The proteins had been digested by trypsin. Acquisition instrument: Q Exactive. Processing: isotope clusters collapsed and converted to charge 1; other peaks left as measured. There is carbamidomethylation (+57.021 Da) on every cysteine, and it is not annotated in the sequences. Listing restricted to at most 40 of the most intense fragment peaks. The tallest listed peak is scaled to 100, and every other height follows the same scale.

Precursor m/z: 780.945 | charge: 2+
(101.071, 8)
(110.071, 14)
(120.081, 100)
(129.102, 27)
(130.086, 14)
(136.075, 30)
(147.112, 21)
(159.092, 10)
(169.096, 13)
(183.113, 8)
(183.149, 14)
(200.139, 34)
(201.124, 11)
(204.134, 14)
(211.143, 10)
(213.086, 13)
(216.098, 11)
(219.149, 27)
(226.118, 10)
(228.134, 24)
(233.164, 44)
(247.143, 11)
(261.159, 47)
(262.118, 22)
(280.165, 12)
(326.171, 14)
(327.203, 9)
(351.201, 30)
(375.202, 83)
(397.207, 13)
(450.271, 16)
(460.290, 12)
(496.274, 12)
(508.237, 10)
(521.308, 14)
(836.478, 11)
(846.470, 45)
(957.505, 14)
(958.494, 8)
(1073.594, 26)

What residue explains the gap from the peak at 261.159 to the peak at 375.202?
They sit 114.043 apart, and that matches asparagine (N) (residue mass 114.043).

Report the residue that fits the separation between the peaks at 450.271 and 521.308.
The difference is 71.037, which corresponds to alanine (A), residue mass 71.037.

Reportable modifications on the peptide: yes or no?
No, none.

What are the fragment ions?
  101.071 Q immonium
  120.081 F immonium
  129.102 y1-H2O
  130.086 y1-NH3
  147.112 y1
  200.139 int. NI-CO
  204.134 y2
  213.086 int. PD
  219.149 int. VF-CO
  226.118 int. QP
  228.134 int. NI
  233.164 a2
  247.143 int. VF
  261.159 b2
  262.118 int. FN
  326.171 int. PDI
  327.203 int. NIV
  351.201 y3
  375.202 b3
  397.207 int. PDIA
  450.271 y4
  496.274 int. PDIAV
  521.308 y5
  846.470 y8
  957.505 y9-NH3
  1073.594 y10

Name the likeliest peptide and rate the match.
LFNIVQPDIAVFGK
Confidence in the match: 99%

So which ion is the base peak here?
The ion observed at m/z 120.081 is F immonium. It represents the immonium ion of phenylalanine.

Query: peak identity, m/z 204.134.
At m/z 204.134 the ion is y2, which denotes the last 2 residues (GK), charge 1+.